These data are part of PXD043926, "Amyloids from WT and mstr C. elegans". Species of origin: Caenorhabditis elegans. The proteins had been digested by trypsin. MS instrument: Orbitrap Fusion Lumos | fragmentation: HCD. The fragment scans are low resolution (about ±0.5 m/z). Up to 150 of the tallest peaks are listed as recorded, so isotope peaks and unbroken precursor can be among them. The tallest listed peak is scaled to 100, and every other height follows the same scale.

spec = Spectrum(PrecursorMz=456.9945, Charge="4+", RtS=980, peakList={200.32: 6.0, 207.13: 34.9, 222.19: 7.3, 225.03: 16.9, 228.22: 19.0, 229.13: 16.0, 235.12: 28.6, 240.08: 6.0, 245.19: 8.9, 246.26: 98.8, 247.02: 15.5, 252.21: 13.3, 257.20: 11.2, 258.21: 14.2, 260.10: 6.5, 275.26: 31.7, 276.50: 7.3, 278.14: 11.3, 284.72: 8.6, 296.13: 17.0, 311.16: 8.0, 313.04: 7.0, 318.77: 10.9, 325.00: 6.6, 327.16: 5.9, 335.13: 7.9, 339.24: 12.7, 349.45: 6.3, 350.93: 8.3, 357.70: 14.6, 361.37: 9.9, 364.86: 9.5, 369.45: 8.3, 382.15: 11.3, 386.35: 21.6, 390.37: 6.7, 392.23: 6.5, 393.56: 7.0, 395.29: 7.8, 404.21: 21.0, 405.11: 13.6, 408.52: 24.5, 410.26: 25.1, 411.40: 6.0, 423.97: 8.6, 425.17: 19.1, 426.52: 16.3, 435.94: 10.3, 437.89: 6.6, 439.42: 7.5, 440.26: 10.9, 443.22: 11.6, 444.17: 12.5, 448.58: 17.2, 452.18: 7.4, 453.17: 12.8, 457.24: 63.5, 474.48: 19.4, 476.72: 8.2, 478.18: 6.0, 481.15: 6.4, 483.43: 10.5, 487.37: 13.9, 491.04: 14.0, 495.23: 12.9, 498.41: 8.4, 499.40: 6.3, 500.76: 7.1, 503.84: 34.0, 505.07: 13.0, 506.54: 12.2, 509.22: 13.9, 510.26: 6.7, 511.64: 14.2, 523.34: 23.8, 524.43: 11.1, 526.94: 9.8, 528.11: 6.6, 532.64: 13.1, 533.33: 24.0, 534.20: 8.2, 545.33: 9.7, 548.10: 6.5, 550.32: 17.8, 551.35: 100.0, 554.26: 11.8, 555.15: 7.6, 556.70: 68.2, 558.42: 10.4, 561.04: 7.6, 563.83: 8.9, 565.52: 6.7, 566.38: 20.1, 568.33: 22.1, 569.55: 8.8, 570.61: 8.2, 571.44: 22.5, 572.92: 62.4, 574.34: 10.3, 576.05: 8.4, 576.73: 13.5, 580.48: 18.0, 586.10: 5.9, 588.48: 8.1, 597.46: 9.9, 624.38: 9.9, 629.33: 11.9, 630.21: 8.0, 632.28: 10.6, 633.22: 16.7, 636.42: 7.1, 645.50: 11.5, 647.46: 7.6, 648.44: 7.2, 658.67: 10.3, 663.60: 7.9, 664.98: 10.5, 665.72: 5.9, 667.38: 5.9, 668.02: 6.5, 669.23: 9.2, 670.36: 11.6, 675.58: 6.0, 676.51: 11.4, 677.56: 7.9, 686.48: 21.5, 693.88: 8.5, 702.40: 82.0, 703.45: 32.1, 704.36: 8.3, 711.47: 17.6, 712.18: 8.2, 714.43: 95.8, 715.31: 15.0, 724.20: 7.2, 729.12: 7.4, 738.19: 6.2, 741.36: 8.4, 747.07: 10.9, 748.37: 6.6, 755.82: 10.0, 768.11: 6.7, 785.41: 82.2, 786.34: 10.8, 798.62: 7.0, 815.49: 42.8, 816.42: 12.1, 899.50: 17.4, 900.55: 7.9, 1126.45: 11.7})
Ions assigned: y2 246.26, b6(2+) 284.72, y3 361.37, y10(2+) 500.76, y15(3+) 503.84, b6-18 550.32, y17(3+) 556.70, b6 568.33, y12(2+) 572.92, y5 588.48, y6 645.50, b15(2+) 676.51, y14(2+) 686.48, y7 702.40, y7 iso1 703.45, y8 815.49, y8 iso1 816.42
Ranked matches: {"SAASHNIGSGKLGGNLDVK": 0.99}
Formula: C76H129N25O27; Calculated monoisotopic mass: 1823.9490 Da; Matched intensity: 23%; Backbone bonds with an ion: 13 of 18; Source protein: Probable voltage-dependent anion-selective channel (vdac-1, Q21752); Protein's organism: Caenorhabditis elegans; Measured neutral mass: 1823.949 Da; Residues the ladder does not order: S1-A2, A3-S4, G8-S9, G10-K11, V18-K19